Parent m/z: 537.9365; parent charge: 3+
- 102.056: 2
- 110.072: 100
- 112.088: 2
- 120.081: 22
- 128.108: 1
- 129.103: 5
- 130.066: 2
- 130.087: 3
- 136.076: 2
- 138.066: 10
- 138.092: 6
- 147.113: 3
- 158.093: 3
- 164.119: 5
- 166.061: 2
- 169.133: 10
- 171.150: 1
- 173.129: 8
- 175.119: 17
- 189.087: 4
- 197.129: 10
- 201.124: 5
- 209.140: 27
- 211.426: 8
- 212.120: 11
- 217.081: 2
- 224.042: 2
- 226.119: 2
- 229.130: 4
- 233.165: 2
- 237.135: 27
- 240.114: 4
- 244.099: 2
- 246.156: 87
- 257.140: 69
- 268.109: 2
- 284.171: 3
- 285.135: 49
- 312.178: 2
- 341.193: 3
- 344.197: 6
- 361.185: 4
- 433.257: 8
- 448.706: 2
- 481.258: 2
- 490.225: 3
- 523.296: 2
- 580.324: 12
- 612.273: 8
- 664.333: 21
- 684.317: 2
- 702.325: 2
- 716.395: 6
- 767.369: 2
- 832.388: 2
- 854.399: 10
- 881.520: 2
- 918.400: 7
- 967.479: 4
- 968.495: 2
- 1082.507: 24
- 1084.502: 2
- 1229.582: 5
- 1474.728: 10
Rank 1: HFPNREDLLEDAR, 0.99
PTMs: none
Precursor mass error: +4.7 ppm
Explained intensity: 61%
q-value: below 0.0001
From protein: Enoyl-[acyl-carrier-protein] reductase [NADPH] FabL (fabL, P71079)
Location: 194-206
Measured neutral mass: 1610.788 Da
Matched peaks:
102.056 → Imm-E
110.072 → Imm-H
112.088 → Imm-R-NH3
120.081 → Imm-F
158.093 → y1-NH3
175.119 → y1
229.130 → y2-NH3
246.156 → y2
257.140 → a2
285.135 → b2
361.185 → y3
448.706 → b7++
490.225 → y4
612.273 → PNRED internal
664.333 → y11++
716.395 → y6
1474.728 → y12

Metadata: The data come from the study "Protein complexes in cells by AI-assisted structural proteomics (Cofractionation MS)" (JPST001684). This sample is of Bacillus subtilis subsp. subtilis str. 168 origin. Sample details: strain: 168. The protease here was trypsin. Analysis was carried out on Q Exactive.